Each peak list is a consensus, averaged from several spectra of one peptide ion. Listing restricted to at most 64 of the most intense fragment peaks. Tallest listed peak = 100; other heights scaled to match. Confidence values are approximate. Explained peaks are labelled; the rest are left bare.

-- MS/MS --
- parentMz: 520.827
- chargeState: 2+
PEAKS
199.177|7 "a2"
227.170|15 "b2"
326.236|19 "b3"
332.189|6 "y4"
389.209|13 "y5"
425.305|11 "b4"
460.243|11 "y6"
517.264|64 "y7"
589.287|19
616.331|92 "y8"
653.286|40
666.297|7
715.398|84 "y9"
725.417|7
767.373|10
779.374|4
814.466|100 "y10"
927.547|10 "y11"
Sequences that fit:
- LIVVVGAGGAGK, 99%
Molecular formula: C47H85N13O13
Theoretical neutral mass: 1039.6390 Da

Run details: Biological source: Zea mays. Fragmentation by CID.